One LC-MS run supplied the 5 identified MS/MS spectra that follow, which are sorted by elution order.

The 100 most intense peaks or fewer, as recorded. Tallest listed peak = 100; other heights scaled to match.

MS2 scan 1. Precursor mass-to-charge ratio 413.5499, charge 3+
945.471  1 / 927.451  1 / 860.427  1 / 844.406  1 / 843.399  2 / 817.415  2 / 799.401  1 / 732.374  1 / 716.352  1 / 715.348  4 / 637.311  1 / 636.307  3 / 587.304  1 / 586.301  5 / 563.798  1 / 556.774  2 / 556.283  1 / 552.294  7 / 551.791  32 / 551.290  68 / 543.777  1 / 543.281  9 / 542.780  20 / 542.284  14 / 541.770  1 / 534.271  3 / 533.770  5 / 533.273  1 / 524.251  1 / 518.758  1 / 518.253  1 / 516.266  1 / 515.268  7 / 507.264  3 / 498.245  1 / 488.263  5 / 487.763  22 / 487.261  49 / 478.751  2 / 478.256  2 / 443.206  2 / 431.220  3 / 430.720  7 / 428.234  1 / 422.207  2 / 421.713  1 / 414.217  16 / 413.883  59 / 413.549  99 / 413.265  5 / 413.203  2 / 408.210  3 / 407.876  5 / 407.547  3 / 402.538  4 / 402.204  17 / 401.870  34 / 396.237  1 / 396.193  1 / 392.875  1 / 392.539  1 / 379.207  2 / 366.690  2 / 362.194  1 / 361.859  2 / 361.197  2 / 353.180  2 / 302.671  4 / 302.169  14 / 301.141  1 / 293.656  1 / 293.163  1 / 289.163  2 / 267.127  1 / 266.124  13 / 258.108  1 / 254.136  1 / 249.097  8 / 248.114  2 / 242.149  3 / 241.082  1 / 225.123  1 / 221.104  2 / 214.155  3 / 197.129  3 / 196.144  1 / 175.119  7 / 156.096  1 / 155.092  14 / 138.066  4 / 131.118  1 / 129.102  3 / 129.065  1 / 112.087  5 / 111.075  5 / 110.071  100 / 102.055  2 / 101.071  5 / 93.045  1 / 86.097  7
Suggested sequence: HQLQEASRNR (confident, 99%)
Elemental formula: C49H83N21O17
Share of listed intensity explained: 83%
Backbone bonds with an ion: 7 of 9
Organism: Homo sapiens
Fragment matches: 110.071 imm H | 413.549 precursor(3+) | 551.290 y9(2+) | 413.883 precursor(3+) iso1 | 487.261 y8(2+) | 551.791 y9(2+) iso1 | 487.763 y8(2+) iso1 | 542.780 y9-17(2+) | 414.217 precursor(3+) iso2 | 542.284 y9-18(2+) | 302.169 y5(2+) | 266.124 b2 | 543.281 y9-17(2+) iso1 | 249.097 b2-17 | 86.097 imm L/I | 175.119 y1 | 552.294 y9(2+) iso2 | 515.268 y4-17 | 430.720 y7(2+) | 407.876 precursor-17(3+) | 586.301 y5-17 | 112.087 imm R-17 | 111.075 imm H iso1 | 101.071 imm Q | 488.263 y8(2+) iso2 | 715.348 y6-17 | 302.671 y5(2+) iso1 | 242.149 internal QL | 507.264 b4 | 214.155 internal QL-28 | 431.220 y7(2+) iso1 | 408.210 precursor-17(3+) iso1 | 407.547 precursor-18(3+) | 636.307 b5 | 478.751 y8-17(2+) | 379.207 b3 | 422.207 y7-17(2+) | 843.399 y7-17 | 102.055 imm E | 361.197 b3-18 | 289.163 y2 | 248.114 b2-18 | 478.256 y8-18(2+) | 366.690 y6(2+) | 860.427 y7 | 293.163 y5-18(2+) | 254.136 b4(2+) | 293.656 y5-17(2+) | 524.251 b9-17(2+) | 258.108 internal QE | 587.304 y5-17 iso1 | 716.352 y6-17 iso1 | 844.406 y7-17 iso1 | 428.234 y3-17 | 421.713 y7-18(2+) | 267.127 b2 iso1 | 637.311 b5 iso1 | 516.266 y4-17 iso1 | 732.374 y6

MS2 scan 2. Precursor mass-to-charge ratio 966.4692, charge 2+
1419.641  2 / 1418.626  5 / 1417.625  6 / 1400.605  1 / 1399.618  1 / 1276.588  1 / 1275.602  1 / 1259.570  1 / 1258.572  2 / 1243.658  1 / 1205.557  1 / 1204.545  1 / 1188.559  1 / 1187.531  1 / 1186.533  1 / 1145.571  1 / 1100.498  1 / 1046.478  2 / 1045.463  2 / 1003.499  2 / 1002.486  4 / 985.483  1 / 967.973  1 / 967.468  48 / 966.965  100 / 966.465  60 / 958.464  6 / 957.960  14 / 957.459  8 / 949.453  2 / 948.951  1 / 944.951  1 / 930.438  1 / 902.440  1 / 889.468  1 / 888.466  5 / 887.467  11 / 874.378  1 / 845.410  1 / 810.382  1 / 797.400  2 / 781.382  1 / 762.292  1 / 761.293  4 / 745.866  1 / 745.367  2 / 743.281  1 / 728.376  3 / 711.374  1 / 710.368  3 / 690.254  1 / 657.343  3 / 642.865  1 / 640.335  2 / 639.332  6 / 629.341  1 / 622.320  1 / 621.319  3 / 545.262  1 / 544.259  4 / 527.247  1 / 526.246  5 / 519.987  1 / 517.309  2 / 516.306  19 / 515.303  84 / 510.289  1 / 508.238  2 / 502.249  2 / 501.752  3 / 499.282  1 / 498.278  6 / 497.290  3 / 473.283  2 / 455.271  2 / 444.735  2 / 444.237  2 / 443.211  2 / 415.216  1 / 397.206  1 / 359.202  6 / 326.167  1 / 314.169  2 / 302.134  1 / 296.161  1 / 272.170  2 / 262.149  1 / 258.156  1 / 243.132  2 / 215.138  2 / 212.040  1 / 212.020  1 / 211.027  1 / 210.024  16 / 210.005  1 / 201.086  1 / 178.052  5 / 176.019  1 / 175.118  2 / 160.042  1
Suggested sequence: ELAETIASDDGTVDPRSR (confident, 99%)
Elemental formula: C78H130N24O33
Share of listed intensity explained: 85%
Backbone bonds with an ion: 11 of 17
Organism: Mus musculus
Fragment matches: 966.965 precursor(2+) iso1 | 515.303 y4 | 966.465 precursor(2+) | 967.468 precursor(2+) iso2 | 516.306 y4 iso1 | 957.960 precursor-17(2+) | 887.467 y8 | 957.459 precursor-18(2+) | 498.278 y4-17 | 958.464 precursor-17(2+) iso1 | 639.332 b6-18 | 1417.625 b14 | 1418.626 b14 iso1 | 888.466 y8 iso1 | 526.246 b5-18 | 544.259 b5 | 1002.486 y9 | 657.343 b6 | 710.368 b7-18 | 728.376 b7 | 497.290 y4-18 | 501.752 y9(2+) | 175.118 y1 | 1003.499 y9 iso1 | 215.138 a2 | 640.335 b6-18 iso1 | 443.211 b4 | 314.169 b3 | 1045.463 b10 | 1419.641 b14 iso2 | 745.367 y14(2+) | 1258.572 y12-17 | 243.132 b2 | 517.309 y4 iso2 | 797.400 b8-18 | 502.249 y9(2+) iso1 | 1204.545 y11 | 745.866 y14(2+) iso1 | 415.216 a4 | 1399.618 b14-18 | 967.973 precursor(2+) iso3 | 902.440 a9 | 302.134 internal AET | 1187.531 y11-17 | 527.247 b5-18 iso1 | 545.262 b5 iso1 | 889.468 y8 iso2 | 1186.533 y11-18 | 711.374 b7-18 iso1 | 262.149 y2 | 201.086 internal AE | 930.438 b9 | 296.161 b3-18 | 499.282 y4-17 iso1 | 1100.498 y10-17 | 1259.570 y12-17 iso1 | 845.410 y16(2+) | 1205.557 y11 iso1

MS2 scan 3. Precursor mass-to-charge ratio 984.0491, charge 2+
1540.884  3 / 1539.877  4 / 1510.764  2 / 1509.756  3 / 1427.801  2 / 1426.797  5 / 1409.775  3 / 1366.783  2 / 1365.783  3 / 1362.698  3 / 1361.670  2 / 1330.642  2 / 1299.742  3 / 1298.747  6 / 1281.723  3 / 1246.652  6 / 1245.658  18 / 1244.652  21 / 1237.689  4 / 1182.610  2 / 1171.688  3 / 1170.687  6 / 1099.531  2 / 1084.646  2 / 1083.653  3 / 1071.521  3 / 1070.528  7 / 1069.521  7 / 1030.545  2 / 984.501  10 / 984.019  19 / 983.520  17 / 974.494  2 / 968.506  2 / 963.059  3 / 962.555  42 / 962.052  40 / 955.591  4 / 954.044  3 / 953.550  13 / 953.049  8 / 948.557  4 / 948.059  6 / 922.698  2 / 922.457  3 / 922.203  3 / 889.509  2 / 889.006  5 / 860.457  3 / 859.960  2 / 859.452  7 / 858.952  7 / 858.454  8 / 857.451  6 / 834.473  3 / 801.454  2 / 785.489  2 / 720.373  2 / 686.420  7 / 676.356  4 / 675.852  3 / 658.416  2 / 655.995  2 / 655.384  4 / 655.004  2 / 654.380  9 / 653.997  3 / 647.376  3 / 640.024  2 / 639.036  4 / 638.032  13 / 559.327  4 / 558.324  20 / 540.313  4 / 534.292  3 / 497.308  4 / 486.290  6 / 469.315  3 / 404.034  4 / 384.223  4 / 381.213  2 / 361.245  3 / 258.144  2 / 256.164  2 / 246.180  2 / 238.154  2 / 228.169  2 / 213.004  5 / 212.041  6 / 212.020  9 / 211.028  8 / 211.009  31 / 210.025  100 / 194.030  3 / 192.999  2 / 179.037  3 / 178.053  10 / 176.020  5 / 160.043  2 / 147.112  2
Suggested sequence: QVQLQQSGAELVKPGASVK (probable, 90%)
Elemental formula: C85H147N25O28
Share of listed intensity explained: 10%
Backbone bonds with an ion: 6 of 18
Fragment matches: 558.324 y6 | 1069.521 b10 | 686.420 y7 | 1070.528 b10 iso1 | 540.313 y6-18 | 559.327 y6 iso1 | 922.457 b9-18 | 1409.775 b13 | 147.112 y1 | 1182.610 b11 | 246.180 y2 | 785.489 y8 | 228.169 y2-18

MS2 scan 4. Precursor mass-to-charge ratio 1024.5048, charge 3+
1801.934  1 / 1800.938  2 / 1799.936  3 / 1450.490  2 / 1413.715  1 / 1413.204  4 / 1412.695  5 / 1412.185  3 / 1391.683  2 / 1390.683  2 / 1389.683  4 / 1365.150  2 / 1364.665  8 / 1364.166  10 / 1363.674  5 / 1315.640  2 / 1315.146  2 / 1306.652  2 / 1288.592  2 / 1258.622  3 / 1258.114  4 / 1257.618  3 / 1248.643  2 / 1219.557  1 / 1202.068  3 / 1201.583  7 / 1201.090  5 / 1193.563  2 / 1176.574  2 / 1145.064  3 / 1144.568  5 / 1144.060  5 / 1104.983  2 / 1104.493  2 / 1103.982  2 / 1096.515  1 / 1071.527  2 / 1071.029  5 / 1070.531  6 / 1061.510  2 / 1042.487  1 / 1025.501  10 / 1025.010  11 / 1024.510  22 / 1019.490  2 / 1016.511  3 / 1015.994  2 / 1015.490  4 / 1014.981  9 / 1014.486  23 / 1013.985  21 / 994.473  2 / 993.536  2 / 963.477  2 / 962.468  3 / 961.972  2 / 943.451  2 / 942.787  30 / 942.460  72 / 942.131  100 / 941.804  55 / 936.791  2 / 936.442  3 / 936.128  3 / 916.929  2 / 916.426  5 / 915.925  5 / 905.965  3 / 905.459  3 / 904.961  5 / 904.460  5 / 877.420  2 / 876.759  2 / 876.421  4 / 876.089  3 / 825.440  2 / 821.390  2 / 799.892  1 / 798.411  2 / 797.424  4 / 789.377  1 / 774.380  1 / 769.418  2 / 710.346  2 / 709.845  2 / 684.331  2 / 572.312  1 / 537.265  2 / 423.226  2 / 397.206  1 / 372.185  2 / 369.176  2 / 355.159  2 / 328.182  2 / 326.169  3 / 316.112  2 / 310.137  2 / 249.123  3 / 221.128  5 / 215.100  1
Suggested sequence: TFPPDLNFLPVPGEELPEEC[+57.0215]SRAGFPR (probable, 90%)
Elemental formula: C139H207N35O42S
Share of listed intensity explained: 31%
Backbone bonds with an ion: 11 of 26
Organism: Mus musculus
Fragment matches: 1014.486 y18(2+) iso1 | 1013.985 y18(2+) | 1364.166 y24(2+) iso1 | 1014.981 y18(2+) iso2 | 1364.665 y24(2+) iso2 | 1201.583 y21(2+) iso1 | 1070.531 y19(2+) | 915.925 y16(2+) | 1071.029 y19(2+) iso1 | 1363.674 y24(2+) | 1144.060 y20(2+) | 1412.695 y25(2+) iso1 | 221.128 a2 | 916.426 y16(2+) iso1 | 1144.568 y20(2+) iso1 | 1201.090 y21(2+) | 1015.490 y18(2+) iso3 | 1258.114 y22(2+) iso1 | 1413.204 y25(2+) iso2 | 249.123 b2 | 326.169 internal PDL | 1257.618 y22(2+) | 1145.064 y20(2+) iso2 | 1412.185 y25(2+) | 1258.622 y22(2+) iso2 | 1071.527 y19(2+) iso2 | 423.226 internal PPDL | 310.137 internal PPD | 684.331 internal PPDLNF | 916.929 y16(2+) iso2 | 710.346 y12(2+) iso1 | 709.845 y12(2+) | 1288.592 y11-17 | 316.112 internal GEE | 1061.510 y9-18 | 1315.640 y23(2+) iso1 | 1248.643 y22-18(2+) | 537.265 internal PPDLN | 1315.146 y23(2+) | 774.380 y13(2+) | 1413.715 y25(2+) iso3

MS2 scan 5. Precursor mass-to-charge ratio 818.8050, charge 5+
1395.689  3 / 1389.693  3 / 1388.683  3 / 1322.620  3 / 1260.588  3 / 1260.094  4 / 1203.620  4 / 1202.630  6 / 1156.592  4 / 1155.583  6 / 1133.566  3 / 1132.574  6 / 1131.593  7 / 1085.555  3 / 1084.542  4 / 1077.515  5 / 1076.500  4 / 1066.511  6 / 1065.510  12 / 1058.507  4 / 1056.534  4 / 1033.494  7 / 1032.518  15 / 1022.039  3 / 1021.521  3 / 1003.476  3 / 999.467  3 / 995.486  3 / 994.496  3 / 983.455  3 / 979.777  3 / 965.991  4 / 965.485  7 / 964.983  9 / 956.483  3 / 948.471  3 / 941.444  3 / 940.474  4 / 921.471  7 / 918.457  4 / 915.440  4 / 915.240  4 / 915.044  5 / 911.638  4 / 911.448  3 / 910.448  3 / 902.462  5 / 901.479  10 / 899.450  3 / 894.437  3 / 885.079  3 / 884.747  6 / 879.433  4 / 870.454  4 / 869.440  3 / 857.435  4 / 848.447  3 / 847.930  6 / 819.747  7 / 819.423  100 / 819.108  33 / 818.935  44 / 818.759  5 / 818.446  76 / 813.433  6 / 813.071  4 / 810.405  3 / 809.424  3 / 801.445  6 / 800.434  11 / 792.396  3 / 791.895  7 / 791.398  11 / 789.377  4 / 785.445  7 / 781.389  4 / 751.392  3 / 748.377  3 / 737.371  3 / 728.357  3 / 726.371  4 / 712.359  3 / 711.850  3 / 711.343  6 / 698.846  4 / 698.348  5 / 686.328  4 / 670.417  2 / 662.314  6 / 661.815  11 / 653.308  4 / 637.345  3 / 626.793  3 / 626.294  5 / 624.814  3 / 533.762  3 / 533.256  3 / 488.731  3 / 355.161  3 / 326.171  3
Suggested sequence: DLLKSLDPSDAFNGVDC[+57.0215]NSLSFLSVFTDGDLGDSGKRK (probable, 90%)
Elemental formula: C176H277N47O63S
Share of listed intensity explained: 18%
Backbone bonds with an ion: 13 of 37
Fragment matches: 791.398 y15(2+) | 964.983 y18(2+) | 785.445 b7 | 965.485 y18(2+) iso1 | 791.895 y15(2+) iso1 | 921.471 y17(2+) | 847.930 y16(2+) | 1155.583 b11 | 698.348 y13(2+) | 1056.534 y20-17(2+) | 1084.542 b10 | 1156.592 b11 iso1 | 965.991 y18(2+) iso2 | 698.846 y13(2+) iso1 | 915.440 b17-18(2+) | 1021.521 y19(2+) | 728.357 b14-18(2+) | 1395.689 y13 | 956.483 y18-17(2+) | 624.814 y12(2+) | 1085.555 b10 iso1 | 748.377 y21(3+) | 792.396 y15(2+) iso2 | 737.371 b14(2+) | 326.171 internal LDP | 670.417 b6

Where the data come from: The study covers Homo sapiens and Mus musculus. Peptides were generated by digestion with trypsin. Instrument used: Q Exactive.